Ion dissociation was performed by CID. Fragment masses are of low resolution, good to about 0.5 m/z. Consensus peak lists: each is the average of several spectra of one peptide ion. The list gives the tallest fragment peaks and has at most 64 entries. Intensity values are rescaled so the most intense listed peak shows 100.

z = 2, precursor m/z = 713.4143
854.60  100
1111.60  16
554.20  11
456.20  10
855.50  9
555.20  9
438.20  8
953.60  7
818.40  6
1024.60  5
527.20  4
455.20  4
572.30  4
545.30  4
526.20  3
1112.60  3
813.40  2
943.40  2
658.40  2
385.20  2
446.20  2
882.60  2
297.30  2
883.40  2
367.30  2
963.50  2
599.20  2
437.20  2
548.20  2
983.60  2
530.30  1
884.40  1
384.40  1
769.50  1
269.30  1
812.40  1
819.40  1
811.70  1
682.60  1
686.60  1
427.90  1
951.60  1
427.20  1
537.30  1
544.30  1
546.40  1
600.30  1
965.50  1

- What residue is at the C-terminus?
  R, that is, arginine.

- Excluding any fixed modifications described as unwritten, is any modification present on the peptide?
  No.

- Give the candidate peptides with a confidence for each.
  {"QWSAVPVIVLSAR": "99%"}

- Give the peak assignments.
  385.20	b3-NH3
446.20	y4
455.20	b4-H2O
456.20	b4-NH3
545.30	y5
546.40	y5 iso1
554.20	b5-H2O
572.30	b5
658.40	y6
854.60	y8
855.50	y8 iso1
953.60	y9
1024.60	y10
1111.60	y11
1112.60	y11 iso1

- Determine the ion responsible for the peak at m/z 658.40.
  m/z 658.40 is identified as y6, representing the last 6 residues (IVLSAR), charge 1+.

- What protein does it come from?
  KDP operon transcriptional regulatory protein KdpE (kdpE, P21866), residues 69 to 81.

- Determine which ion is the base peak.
  For m/z 854.60, the assignment is y8: the last 8 residues (PVIVLSAR), charge 1+.

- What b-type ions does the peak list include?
  b5.